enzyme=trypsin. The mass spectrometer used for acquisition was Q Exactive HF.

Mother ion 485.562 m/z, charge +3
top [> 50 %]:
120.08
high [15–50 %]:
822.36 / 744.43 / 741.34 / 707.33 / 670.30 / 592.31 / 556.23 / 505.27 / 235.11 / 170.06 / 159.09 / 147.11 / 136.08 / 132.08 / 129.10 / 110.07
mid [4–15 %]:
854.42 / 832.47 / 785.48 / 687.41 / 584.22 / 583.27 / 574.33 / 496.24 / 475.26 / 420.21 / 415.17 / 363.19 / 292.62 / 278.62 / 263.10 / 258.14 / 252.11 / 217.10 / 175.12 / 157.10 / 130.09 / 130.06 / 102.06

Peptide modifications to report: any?
The answer is no.

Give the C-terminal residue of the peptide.
Lysine (K).

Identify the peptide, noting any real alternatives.
WYNHIASYGSEK
Confidence in the match: very high, 99%

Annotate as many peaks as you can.
102.06 imm(E), 110.07 imm(H), 129.10 y1-H2O+, 130.09 y1-NH3+, 136.08 imm(Y), 147.11 y1+, 159.09 imm(W), 258.14 y2-H2O+, 292.62 b4-NH3++, 363.19 y3+, 415.17 YNH internal, 420.21 y4+, 496.24 y9++, 583.27 y5+, 584.22 b4-NH3+, 670.30 y6+, 741.34 y7+, 854.42 y8+
Another precursor seems to contribute: FDDSPGGFK, 2+, precursor 485.22. Ions: 263.10 b2+, 505.27 y5+, 592.31 y6+, 707.33 y7+, 822.36 y8+